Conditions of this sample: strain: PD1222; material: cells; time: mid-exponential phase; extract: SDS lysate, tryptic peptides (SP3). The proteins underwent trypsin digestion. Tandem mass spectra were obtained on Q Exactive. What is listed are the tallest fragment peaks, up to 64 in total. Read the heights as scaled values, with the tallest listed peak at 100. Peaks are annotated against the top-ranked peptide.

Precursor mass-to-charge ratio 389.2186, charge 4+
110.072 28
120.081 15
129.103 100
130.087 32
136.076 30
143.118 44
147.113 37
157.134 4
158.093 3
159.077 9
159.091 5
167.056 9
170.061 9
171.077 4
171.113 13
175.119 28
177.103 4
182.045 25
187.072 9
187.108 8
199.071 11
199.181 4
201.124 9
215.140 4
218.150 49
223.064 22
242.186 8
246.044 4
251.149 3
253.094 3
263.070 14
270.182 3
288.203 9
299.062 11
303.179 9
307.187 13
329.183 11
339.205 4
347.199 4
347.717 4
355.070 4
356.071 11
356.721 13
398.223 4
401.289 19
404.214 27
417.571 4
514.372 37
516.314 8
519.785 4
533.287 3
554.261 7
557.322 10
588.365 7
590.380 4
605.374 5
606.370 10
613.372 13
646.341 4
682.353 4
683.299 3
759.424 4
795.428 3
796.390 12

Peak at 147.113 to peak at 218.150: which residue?
The peaks are 71.037 apart, matching alanine (A) with residue mass 71.037.

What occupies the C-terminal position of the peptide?
That is lysine (K).

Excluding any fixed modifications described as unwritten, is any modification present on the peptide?
No modification to report.

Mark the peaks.
110.072 immonium H, 129.103 y1-H2O, 130.087 y1-NH3, 147.113 y1, 201.124 y2-NH3, 218.150 y2, 242.186 b2, 329.183 y3-H2O, 398.223 b7++, 404.214 y4, 646.341 y6, 759.424 y7

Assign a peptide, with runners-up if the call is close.
IKLSTDHLELGEAK
P(correct): 0.99

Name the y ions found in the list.
y1, y2, y4, y6 and y7.

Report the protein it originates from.
fructose-bisphosphate aldolase (Pden_1920, A1B3C0), residues 208 to 221.